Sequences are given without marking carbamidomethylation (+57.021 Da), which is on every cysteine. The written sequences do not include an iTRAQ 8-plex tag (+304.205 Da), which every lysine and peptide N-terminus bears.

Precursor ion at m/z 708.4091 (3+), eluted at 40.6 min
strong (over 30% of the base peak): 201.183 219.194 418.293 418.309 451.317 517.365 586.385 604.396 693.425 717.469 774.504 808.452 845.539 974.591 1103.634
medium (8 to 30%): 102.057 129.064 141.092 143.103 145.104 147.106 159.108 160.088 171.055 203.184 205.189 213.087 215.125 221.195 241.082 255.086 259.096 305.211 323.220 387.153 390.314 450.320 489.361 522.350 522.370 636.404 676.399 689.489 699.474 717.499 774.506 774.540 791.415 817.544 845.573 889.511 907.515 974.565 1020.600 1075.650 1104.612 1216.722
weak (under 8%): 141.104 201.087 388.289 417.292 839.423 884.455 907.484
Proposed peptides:
1. LVSIGAEEIVDGNAK, probability 0.99
Modifications: only the fixed ones; Precursor error: -1.9 ppm; Intensity explained: 65%; Bonds covered: 14 of 14; Protein match: Alpha-actinin-4 (Actn4, P57780); Location: 127-141; Protein's organism: Mus musculus
Annotation: 102.057 E immonium, 129.064 int. GA, 201.087 int. AE, 305.211 cleaved tag, 387.153 int. GAEE, 418.293 b1, 451.317 y1, 489.361 a2, 517.365 b2, 522.350 y2, 586.385 b3-H2O, 604.396 b3, 636.404 y3, 676.399 y4-NH3, 689.489 a4, 693.425 y4, 699.474 b4-H2O, 717.469 b4, 774.504 b5, 791.415 y5-NH3, 808.452 y5, 817.544 a6, 845.539 b6, 889.511 y6-H2O, 907.515 y6, 974.591 b7, 1020.600 y7, 1103.634 b8, 1216.722 b9

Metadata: This sample is of Mus musculus origin. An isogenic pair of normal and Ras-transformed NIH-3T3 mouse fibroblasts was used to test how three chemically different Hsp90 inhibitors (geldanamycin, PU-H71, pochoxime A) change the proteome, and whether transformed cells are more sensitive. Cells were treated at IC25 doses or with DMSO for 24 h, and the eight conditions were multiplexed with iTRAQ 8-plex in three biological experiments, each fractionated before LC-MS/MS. Sample details: material: cultured fibroblast cells; time: 24 h treatment; medium: DMEM with 10% fetal bovine serum; mixed in run: normal NIH-3T3 and Ras-transformed NIH-3T3 cells treated with vehicle (DMSO), geldanamycin, PU-H71 or pochoxime A. Peptides were produced with trypsin as the protease. Data were collected on TripleTOF 5600.